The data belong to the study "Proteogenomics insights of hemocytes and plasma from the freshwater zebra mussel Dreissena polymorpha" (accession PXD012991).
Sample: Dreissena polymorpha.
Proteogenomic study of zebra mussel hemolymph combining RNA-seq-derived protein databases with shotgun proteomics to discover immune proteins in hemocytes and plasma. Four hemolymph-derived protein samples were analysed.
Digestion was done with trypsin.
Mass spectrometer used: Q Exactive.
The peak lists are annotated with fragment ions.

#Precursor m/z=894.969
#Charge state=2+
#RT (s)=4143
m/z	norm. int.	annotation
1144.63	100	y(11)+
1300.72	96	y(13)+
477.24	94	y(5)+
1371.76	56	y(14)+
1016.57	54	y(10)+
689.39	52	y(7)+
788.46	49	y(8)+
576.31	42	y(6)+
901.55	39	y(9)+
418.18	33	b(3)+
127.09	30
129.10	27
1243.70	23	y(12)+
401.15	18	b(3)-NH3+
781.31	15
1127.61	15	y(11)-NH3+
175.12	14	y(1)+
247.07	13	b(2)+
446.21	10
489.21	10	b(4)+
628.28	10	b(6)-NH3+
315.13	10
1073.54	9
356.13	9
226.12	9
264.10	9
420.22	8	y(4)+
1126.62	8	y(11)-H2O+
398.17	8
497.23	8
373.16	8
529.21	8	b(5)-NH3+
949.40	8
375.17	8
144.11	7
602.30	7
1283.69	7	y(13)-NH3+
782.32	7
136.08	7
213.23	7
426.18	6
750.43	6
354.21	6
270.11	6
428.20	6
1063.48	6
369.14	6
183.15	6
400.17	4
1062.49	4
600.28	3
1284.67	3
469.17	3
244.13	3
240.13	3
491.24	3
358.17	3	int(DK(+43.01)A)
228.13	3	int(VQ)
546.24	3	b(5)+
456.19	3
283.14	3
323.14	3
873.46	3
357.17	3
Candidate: MDK(+43.01)AGVQDIVLVGGSTR, 0.90
Formula: C74H129N23O26S; Theoretical neutral mass: 1787.9200 Da; Share of listed intensity explained: 72%; Backbone bonds with an ion: 13 of 16; Protein match: Heat shock protein 70 (DPMN_076441, A0A9D3YM93); Residues: 326-342; Taxon: Dreissena polymorpha; Order not shown by the fragments: M1-D2, G14-T16